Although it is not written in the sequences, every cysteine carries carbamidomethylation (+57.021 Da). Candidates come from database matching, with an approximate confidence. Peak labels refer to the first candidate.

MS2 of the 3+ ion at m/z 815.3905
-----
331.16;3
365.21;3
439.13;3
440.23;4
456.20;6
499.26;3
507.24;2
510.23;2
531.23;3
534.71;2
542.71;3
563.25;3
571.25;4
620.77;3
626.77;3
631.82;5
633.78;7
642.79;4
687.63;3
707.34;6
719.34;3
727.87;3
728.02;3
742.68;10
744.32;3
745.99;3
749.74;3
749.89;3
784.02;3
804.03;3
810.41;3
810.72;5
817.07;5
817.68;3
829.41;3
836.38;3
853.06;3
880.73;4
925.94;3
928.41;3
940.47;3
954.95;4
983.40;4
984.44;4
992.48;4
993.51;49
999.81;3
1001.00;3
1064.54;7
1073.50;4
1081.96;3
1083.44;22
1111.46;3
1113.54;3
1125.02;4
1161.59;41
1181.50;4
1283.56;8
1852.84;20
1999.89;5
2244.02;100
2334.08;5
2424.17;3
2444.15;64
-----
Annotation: y4 (440.23); y9 (993.51); y10 (1064.54); y11 (1161.59); y12++ (631.82); y17 (1852.84); y18 (1999.89); y20 (2244.02); b6 (707.34); b7 (836.38); b8 (983.40); b9 (1111.46); b11 (1283.56); precursor (2444.15)
Putative peptide: LSPFFDEM[+15.9949]QATPAPVEDIHGAR
Match probability: 99%
Chemical formula: C108H162N28O35S | Mass error: +0.8 ppm | Explained intensity: 62% | Backbone bonds with an ion: 12 of 21 | Neutral mass: 2443.150 Da

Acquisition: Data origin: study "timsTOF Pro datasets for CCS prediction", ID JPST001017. The sample derives from Escherichia coli. Sample details: run type: fraction series; extract: tryptic digest, SCX StageTip fractionation; fraction: SCX fraction 1. Peptides were generated by digestion with trypsin. The measurements were made on timsTOF Pro.